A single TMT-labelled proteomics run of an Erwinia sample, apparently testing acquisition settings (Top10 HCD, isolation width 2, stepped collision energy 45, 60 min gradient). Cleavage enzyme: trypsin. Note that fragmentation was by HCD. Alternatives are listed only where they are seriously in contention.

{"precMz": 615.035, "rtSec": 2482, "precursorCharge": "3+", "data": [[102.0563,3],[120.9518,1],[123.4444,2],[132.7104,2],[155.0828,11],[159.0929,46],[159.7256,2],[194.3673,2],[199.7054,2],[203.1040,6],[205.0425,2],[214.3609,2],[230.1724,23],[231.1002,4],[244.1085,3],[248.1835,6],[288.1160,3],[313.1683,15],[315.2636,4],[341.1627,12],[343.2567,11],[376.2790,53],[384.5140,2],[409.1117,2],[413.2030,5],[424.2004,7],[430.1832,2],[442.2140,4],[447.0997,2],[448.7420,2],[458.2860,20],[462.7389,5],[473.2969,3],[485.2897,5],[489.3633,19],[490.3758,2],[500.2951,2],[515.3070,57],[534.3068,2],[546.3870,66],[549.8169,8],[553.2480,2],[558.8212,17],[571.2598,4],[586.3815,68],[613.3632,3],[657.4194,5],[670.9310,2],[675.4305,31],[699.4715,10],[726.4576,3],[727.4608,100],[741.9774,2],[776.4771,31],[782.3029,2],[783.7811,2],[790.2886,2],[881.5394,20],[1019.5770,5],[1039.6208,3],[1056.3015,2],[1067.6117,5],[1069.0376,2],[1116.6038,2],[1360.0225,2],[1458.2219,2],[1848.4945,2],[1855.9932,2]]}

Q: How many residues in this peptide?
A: The peptide has 13 residues.

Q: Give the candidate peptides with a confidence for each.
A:
* (+229.16)-LDGVIPGWTEGLK(+229.16), 0.99

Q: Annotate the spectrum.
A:
ion	m/z
E immonium	102.0563
internal PG	155.0828
W immonium	159.0929
internal TE-CO	203.1040
intact tag	230.1724
internal TE	231.1002
internal GW	244.1085
a1	315.2636
internal PGW	341.1627
b1	343.2567
y1	376.2790
internal PGWT	442.2140
b2	458.2860
y2	489.3633
b3	515.3070
y3	546.3870
y8-H2O(2+)	549.8169
y8(2+)	558.8212
internal PGWTE	571.2598
y4-H2O	657.4194
y4	675.4305
b5	727.4608
y5	776.4771
b7	881.5394
y7	1019.5770
a8	1039.6208
b8	1067.6117

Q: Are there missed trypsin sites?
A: No, none.

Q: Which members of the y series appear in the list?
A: y1, y2, y3, y4, y5, y7 and y8.